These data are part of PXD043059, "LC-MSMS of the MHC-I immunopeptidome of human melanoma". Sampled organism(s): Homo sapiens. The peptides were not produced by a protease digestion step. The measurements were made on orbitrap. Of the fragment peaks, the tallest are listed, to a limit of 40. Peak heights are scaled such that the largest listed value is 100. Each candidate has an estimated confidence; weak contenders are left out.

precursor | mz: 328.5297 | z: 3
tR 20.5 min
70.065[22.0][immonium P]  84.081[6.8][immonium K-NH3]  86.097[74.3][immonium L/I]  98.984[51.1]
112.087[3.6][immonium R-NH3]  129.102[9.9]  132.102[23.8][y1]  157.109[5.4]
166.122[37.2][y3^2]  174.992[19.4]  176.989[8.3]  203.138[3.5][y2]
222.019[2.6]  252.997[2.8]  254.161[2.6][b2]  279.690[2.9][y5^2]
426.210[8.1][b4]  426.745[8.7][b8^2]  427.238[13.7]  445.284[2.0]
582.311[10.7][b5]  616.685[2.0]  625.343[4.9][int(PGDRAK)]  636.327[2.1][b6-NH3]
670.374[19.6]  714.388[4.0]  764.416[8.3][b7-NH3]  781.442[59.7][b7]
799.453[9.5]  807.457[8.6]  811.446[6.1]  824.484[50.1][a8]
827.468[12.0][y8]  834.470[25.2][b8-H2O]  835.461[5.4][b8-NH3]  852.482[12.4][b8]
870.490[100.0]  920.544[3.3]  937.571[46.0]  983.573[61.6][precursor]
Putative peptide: RPGDRAKAL (99%)
Mods: none | Chemical formula: C41H74N16O12 | Monoisotopic mass: 982.5672 Da | Matched intensity: 59% | Bonds covered: 7 of 8 | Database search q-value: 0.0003 | From protein: Mitogen-activated protein kinase kinase kinase 6 (MAP3K6, O95382) | Order not shown by the fragments: G3-D4